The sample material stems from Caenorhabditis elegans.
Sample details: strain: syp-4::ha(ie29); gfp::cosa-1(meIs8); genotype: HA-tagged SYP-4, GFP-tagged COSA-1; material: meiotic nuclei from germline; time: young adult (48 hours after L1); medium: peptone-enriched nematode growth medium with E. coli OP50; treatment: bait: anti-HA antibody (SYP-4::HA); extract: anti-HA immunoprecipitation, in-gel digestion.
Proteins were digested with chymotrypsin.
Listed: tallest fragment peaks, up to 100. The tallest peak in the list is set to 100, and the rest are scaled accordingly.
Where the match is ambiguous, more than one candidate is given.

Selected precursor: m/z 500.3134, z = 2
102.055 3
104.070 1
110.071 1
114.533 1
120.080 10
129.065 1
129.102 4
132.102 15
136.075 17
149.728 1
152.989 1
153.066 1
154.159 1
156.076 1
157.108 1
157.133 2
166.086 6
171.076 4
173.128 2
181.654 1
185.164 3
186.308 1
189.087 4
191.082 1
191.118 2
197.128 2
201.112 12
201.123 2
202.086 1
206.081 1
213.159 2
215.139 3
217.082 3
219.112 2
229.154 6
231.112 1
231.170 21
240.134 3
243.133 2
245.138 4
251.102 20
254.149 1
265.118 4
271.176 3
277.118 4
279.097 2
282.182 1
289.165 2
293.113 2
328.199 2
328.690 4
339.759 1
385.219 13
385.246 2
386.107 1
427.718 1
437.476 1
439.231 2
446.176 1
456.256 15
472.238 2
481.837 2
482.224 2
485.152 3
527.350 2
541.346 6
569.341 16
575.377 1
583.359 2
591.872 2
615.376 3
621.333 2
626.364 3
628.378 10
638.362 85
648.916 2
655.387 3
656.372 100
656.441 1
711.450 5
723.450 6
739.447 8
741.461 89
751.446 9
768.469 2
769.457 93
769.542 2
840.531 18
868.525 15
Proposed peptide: RLDAISIVL
How sure: 0.99
Competing matches: none close
Chemical formula: C45H82N12O13
Calculated mass: 998.6124 Da
Explained intensity: 71%
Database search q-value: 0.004
From protein: G domain-containing protein (C18B2.5, H2KYV3)
Location: 563-571
Protein's organism: Caenorhabditis elegans
Observed mass: 998.612 Da
Order not shown by the fragments: R1-D3
Identified fragments: 132.102 is y1, 173.128 is int(IS-CO), 201.123 is int(IS), 213.159 is y2-H2O, 231.170 is y2, 328.690 is b6^2+, 385.219 is b3, 385.246 is int(AISI), 439.231 is b4-NH3, 456.256 is b4, 541.346 is a5, 569.341 is b5, 628.378 is a6, 638.362 is b6-H2O, 656.372 is b6, 741.461 is a7, 751.446 is b7-H2O, 769.457 is b7, 840.531 is a8, 868.525 is b8